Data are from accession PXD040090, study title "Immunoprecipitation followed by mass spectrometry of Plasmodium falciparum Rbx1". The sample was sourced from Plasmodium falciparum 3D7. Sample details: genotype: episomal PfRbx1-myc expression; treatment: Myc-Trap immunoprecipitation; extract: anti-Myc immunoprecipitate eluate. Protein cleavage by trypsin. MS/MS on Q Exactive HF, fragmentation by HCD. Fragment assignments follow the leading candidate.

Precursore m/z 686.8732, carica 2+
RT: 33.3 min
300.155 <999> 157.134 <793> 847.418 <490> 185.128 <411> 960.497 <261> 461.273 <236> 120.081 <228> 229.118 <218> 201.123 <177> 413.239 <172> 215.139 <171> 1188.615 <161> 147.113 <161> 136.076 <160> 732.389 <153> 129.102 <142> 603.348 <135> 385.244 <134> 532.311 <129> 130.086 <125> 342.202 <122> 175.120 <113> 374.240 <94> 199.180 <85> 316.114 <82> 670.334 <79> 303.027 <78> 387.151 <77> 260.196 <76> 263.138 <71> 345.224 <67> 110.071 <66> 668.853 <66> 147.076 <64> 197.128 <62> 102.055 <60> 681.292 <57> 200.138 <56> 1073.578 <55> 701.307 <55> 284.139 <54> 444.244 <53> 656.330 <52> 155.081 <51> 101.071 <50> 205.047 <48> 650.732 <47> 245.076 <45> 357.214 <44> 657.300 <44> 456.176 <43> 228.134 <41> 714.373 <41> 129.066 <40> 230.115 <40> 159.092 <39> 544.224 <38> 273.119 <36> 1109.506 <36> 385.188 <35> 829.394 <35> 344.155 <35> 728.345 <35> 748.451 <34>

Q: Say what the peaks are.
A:
147.11  y1
260.20  y2
374.24  y3
461.27  y4
532.31  y5
603.35  y6
732.39  y7
847.42  y8
960.50  y9
1073.58  y10
1188.62  y11
185.13  b2
300.16  b3
413.24  b4
129.10  y1-H2O
130.09  y1-NH3
357.21  y3-NH3
444.24  y4-NH3
714.37  y7-H2O
829.39  y8-H2O
157.13  a2
385.24  a4
200.14  internal-NL-CO
201.12  internal-ID-CO
228.13  internal-NL
229.12  internal-ID
230.12  internal-AAS
245.08  internal-DE
273.12  internal-ASN
316.11  internal-DEA
342.20  internal-IDL
344.16  internal-AASN
387.15  internal-DEAA
102.06  imm(E)

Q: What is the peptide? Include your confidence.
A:
1) AIDLIDEAASNLK (confidence 99%)

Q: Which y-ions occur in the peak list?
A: y1, y2, y3, y4, y5, y6, y7, y8, y9, y10 and y11.

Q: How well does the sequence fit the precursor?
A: The error is +5.3 ppm relative to the theoretical m/z of 686.8696.

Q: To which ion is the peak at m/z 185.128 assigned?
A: What appears at m/z 185.128 is b2, namely the first 2 residues (AI), charge 1+.